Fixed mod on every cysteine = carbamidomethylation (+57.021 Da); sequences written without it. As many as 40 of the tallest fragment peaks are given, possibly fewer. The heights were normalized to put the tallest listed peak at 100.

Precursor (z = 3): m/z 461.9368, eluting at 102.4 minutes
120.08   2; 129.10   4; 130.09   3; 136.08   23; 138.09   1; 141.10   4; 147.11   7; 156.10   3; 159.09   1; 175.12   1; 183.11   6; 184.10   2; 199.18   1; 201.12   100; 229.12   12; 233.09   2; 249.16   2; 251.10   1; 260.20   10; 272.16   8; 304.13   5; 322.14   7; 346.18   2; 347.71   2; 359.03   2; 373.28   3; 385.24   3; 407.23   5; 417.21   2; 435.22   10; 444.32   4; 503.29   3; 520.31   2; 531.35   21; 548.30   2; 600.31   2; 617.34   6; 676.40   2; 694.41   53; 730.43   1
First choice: LGVEAALINTNLR, probability 85% / NILREGQEAILK, probability 10%
Modifications: none | Calculated monoisotopic mass: 1382.7882 Da | Error: +0.3 ppm | Explained intensity: 4% | Bonds covered: 4 of 12 | Order not shown by the fragments: L1-L7, T10-L12
What each peak is (first sequence):
120.08   2 = none; 129.10   4 = none; 130.09   3 = none; 136.08   23 = none; 138.09   1 = none; 141.10   4 = none; 147.11   7 = none; 156.10   3 = none; 159.09   1 = none; 175.12   1 = y1; 183.11   6 = none; 184.10   2 = none; 199.18   1 = none; 201.12   100 = none; 229.12   12 = none; 233.09   2 = none; 249.16   2 = none; 251.10   1 = none; 260.20   10 = none; 272.16   8 = none; 304.13   5 = none; 322.14   7 = none; 346.18   2 = none; 347.71   2 = none; 359.03   2 = none; 373.28   3 = none; 385.24   3 = none; 407.23   5 = none; 417.21   2 = none; 435.22   10 = none; 444.32   4 = none; 503.29   3 = y4; 520.31   2 = none; 531.35   21 = none; 548.30   2 = none; 600.31   2 = y5-NH3; 617.34   6 = y5; 676.40   2 = none; 694.41   53 = none; 730.43   1 = y6
Looks chimeric with: DLYSALIK [z=2] - 147.11 = y1 | 229.12 = b2 | 260.20 = y2 | 373.28 = y3 | 444.32 = y4 | 531.35 = y5 | 694.41 = y6

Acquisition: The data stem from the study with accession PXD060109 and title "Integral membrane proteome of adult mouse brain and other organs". The sample comes from Mus musculus. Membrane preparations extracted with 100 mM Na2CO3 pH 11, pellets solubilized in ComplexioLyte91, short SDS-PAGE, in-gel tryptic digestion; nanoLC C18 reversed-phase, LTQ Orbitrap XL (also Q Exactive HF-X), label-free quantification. Experimental condition: genotype: wild type; material: intestine; extract: integral membrane fraction (carbonate-extracted); time: adult. The enzyme used for digestion was trypsin.